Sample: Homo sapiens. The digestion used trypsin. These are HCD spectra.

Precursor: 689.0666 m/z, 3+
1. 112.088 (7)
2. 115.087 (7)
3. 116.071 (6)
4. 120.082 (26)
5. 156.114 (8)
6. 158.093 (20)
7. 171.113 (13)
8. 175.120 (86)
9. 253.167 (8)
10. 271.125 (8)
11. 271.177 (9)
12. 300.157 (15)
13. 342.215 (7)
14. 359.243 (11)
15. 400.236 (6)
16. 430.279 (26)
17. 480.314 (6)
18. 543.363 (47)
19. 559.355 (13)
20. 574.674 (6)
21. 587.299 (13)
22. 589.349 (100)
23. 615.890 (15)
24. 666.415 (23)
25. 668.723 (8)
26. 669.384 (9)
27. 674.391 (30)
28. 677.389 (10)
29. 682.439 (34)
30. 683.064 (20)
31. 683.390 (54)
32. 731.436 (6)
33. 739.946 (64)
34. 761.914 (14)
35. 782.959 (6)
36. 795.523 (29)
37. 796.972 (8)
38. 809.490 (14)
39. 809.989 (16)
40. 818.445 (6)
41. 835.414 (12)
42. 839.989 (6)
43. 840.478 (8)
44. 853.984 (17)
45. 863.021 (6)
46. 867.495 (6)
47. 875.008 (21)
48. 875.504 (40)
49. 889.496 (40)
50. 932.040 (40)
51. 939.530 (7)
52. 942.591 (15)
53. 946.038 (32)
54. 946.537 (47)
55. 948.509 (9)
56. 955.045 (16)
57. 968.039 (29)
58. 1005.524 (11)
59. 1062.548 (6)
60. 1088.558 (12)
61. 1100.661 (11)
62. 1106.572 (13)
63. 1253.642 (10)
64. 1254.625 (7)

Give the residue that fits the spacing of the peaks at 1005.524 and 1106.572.
The distance between the peaks is 101.048, which fits the residue mass of threonine (T), 101.048.

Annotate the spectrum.
  175.12 y1+
  359.24 y3+
  430.28 y4+
  543.36 y5+
  480.31 y8++
  615.89 y11++
  666.42 y12++
  739.95 y13++
  589.35 y15+++
  171.11 b2+
  300.16 b3+
  587.30 b5+
  835.41 b7+
  948.51 b8+
  1005.52 b9+
  1106.57 b10+
  1253.64 b11+
  761.91 b13++
  853.98 b15++
  889.50 b16++
  946.04 b17++
  158.09 y1-NH3+
  271.18 y2-NH3+
  342.22 y3-NH3+
  682.44 y6-NH3+
  795.52 y7-NH3+
  942.59 y8-NH3+
  1100.66 y10-NH3+
  731.44 y13-NH3++
  809.49 y14-NH3++
  875.01 y15-NH3++
  939.53 y16-NH3++
  968.04 y17-NH3++
  1088.56 b10-H2O+
  683.06 prec-H2O+++
  683.39 prec-NH3+++
  112.09 imm(R-NH3)
  120.08 imm(F)
  809.99 y14-NH3++ iso1
  875.50 y15-NH3++ iso1
  946.54 b17++ iso1

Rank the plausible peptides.
LGEMRFTLGTFLRLAALR, firm, 99%